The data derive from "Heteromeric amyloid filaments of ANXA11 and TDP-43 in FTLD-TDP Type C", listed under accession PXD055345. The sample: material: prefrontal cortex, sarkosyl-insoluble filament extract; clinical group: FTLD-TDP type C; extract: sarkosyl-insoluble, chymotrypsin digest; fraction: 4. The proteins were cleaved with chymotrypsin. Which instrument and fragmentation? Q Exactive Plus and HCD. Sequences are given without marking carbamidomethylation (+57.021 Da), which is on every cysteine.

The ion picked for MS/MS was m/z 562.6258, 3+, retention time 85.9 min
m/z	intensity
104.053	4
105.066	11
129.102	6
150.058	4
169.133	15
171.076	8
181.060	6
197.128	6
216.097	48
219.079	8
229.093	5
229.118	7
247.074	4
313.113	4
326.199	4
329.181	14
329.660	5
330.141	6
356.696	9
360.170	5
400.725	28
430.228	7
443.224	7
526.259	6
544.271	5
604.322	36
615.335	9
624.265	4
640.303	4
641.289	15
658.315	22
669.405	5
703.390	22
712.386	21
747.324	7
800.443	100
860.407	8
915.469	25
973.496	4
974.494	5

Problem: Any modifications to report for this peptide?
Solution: Nope.

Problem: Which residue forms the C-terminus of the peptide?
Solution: Methionine, M.

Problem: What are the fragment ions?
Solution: imm. M (104.053); y1 (150.058); int(PV-28) (169.133); int(PV) (197.128); b2 (216.097); int(NN) (229.093); int(ID) (229.118); b3 (329.181); int(TNN) (330.141); y7^2+ (400.725); b4 (430.228); int(ITNN) (443.224); b5-18 (526.259); b5 (544.271); y5 (604.322); b6-18 (640.303); b6-17 (641.289); b6 (658.315); y6 (703.390); y7 (800.443); y8 (915.469)

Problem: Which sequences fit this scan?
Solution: SQITNNIDPVGRIQM
Est. probability: 0.99